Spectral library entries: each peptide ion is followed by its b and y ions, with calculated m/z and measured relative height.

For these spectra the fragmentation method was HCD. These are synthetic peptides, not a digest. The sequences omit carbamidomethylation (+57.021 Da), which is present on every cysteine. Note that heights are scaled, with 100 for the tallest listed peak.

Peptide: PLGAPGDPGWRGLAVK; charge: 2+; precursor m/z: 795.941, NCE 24
147.113  5 <y1>, 211.144  5 <b2>, 246.181  2 <y2>, 268.166  13 <b3>, 317.218  2 <y3>, 339.203  41 <b4>, 436.255  1 <b5>, 492.293  5 <y9²⁺>
608.304  73 <b7>, 626.844  22 <y12²⁺>, 637.836  1 <b13²⁺>, 662.362  5 <y13²⁺>, 673.354  7 <b14²⁺>, 690.873  20 <y14²⁺>, 722.888  17 <b15²⁺>, 747.415  7 <y15²⁺>
983.578  100 <y9>, 1098.605  1 <y10>, 1155.627  2 <y11>, 1252.680  48 <y12>, 1274.664  2 <b13>, 1345.701  2 <b14>, 1380.738  7 <y14>, 1444.770  3 <b15>

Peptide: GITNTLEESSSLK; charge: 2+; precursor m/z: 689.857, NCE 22
147.113  11 <y1>, 171.113  41 <b2>, 260.197  5 <y2>, 272.160  32 <b3>, 347.229  11 <y3>, 386.203  10 <b4>, 434.261  15 <y4>, 446.735  1 <y8²⁺>
487.251  29 <b5>, 497.259  1 <y9²⁺>, 521.293  20 <y5>, 554.280  7 <y10²⁺>, 600.335  17 <b6>, 604.804  100 <y11²⁺>, 650.336  29 <y6>, 661.346  2 <y12²⁺>
729.378  5 <b7>, 779.378  64 <y7>, 858.420  3 <b8>, 892.462  45 <y8>, 945.452  3 <b9>, 993.510  25 <y9>, 1032.484  1 <b10>, 1107.553  24 <y10>
1119.516  1 <b11>, 1208.600  23 <y11>, 1232.600  1 <b12>

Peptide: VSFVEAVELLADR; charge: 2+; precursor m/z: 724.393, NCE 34
175.119  70 <y1>, 187.108  12 <b2>, 290.146  9 <y2>, 334.176  24 <b3>, 361.183  13 <y3>, 474.267  17 <y4>, 587.351  25 <y5>, 633.324  6 <b6>
716.394  47 <y6>, 815.462  47 <y7>, 886.499  79 <y8>, 1015.542  100 <y9>, 1114.610  35 <y10>, 1261.679  12 <y11>, 1348.711  10 <y12>

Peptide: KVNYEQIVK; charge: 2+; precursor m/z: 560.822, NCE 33
147.113  87 <y1>, 228.171  27 <b2>, 244.166  5 <y4²⁺>, 246.181  66 <y2>, 317.663  6 <b5²⁺>, 342.214  10 <b3>, 359.265  20 <y3>, 381.693  9 <b6²⁺>
438.235  1 <b7²⁺>, 487.324  27 <y4>, 505.277  11 <b4>, 616.366  21 <y5>, 634.320  36 <b5>, 762.378  62 <b6>, 779.430  29 <y6>, 875.462  42 <b7>
893.473  100 <y7>, 974.531  11 <b8>, 992.541  51 <y8>

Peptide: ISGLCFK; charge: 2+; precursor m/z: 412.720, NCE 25
147.113  1 <y1>, 201.123  14 <b2>, 258.145  1 <b3>, 294.181  3 <y2>, 356.178  1 <y6²⁺>, 454.212  6 <y3>, 567.296  2 <y4>, 624.317  47 <y5>
711.349  100 <y6>

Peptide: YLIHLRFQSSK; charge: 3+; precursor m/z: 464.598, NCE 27
147.113  2 <y1>, 234.145  1 <y2>, 277.155  14 <b2>, 321.177  2 <y3>, 376.706  2 <y6²⁺>, 390.239  1 <b3>, 398.745  1 <b6²⁺>, 433.248  6 <y7²⁺>
501.778  38 <y8²⁺>, 527.298  1 <b4>, 536.309  1 <b8²⁺>, 558.320  100 <y9²⁺>, 579.825  1 <b9²⁺>, 596.304  1 <y5>, 614.862  36 <y10²⁺>, 623.341  1 <b10²⁺>
640.382  1 <b5>, 752.405  2 <y6>, 865.489  4 <y7>, 1002.548  1 <y8>

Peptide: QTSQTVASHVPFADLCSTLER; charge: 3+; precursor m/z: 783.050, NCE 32
175.119  19 <y1>, 230.114  21 <b2>, 304.162  5 <y2>, 317.146  5 <b3>, 383.182  6 <y6²⁺>, 417.246  4 <y3>, 439.724  2 <y7²⁺>, 445.204  7 <b4>
470.728  4 <b9²⁺>, 518.293  9 <y4>, 520.262  2 <b10²⁺>, 546.252  3 <b5>, 605.325  30 <y5>, 642.323  2 <b12²⁺>, 645.320  2 <b6>, 654.816  20 <y11²⁺>
765.356  41 <y6>, 803.389  2 <b8>, 816.396  2 <y14²⁺>, 851.914  3 <y15²⁺>, 878.440  25 <y7>, 901.449  3 <y16²⁺>, 940.448  6 <b9>, 951.973  4 <y17²⁺>
993.467  17 <y8>, 1039.517  9 <b10>, 1059.518  3 <y19²⁺>, 1064.504  22 <y9>, 1211.573  10 <y10>, 1308.625  100 <y11>, 1407.694  19 <y12>, 1544.753  3 <y13>
1702.822  2 <y15>

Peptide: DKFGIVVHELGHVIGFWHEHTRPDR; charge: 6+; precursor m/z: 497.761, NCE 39
175.119  100 <y1>, 244.129  14 <b2>, 322.677  5 <y5²⁺>, 349.841  9 <y8³⁺>, 387.199  23 <y3>, 391.207  33 <y6²⁺>, 411.867  5 <y9³⁺>, 448.219  12 <b4>
455.728  31 <y7²⁺>, 479.897  15 <y11³⁺>, 524.258  56 <y8²⁺>, 543.300  6 <y4>, 561.303  14 <b5>, 598.327  6 <b11²⁺>, 617.297  36 <y9²⁺>, 660.372  5 <b6>
666.857  6 <b12²⁺>, 690.831  12 <y10²⁺>, 719.342  64 <y11²⁺>, 775.884  35 <y12²⁺>, 781.406  6 <y6>, 825.418  18 <y13²⁺>

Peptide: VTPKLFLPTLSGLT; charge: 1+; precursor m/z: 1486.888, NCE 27
539.355  11 <b5>, 686.424  25 <b6>, 688.388  55 <y7>, 799.508  100 <b7>, 801.472  27 <y8>, 896.560  6 <b8>, 948.540  6 <y9>, 997.608  25 <b9>
1110.692  39 <b10>, 1197.724  28 <b11>, 1254.746  8 <b12>, 1286.772  36 <y12>, 1367.830  61 <b13>

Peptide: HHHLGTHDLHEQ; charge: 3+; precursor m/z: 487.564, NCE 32
147.076  47 <y1>, 275.125  100 <b2>, 389.678  13 <y6²⁺>, 412.184  11 <b3>, 468.215  47 <b8²⁺>, 468.712  42 <y8²⁺>, 524.757  16 <b9²⁺>, 525.254  16 <y9²⁺>
525.268  16 <b4>, 593.784  15 <y10²⁺>, 1048.507  16 <b9>

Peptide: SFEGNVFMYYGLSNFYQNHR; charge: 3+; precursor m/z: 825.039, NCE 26
175.119  20 <y1>, 235.108  56 <b2>, 364.150  14 <b3>, 426.221  6 <y3>, 533.247  4 <y8²⁺>, 535.215  5 <b5>, 554.279  4 <y4>, 634.283  13 <b6>
699.831  19 <y11²⁺>, 717.343  6 <y5>, 781.352  30 <b7>, 781.363  30 <y12²⁺>, 846.883  38 <y13²⁺>, 864.411  11 <y6>, 912.392  5 <b8>, 920.417  100 <y14²⁺>
969.951  22 <y15²⁺>, 978.454  15 <y7>, 1026.973  11 <y16²⁺>, 1055.484  54 <y17²⁺>, 1065.486  19 <y8>, 1120.005  60 <y18²⁺>, 1235.592  22 <y10>, 1398.655  6 <y11>

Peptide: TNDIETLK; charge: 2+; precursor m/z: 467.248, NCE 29
147.113  34 <y1>, 216.098  35 <b2>, 260.197  19 <y2>, 331.125  20 <b3>, 361.245  35 <y3>, 416.724  1 <y7²⁺>, 444.209  1 <b4>, 490.287  64 <y4>
573.251  2 <b5>, 603.371  39 <y5>, 718.398  100 <y6>, 832.441  37 <y7>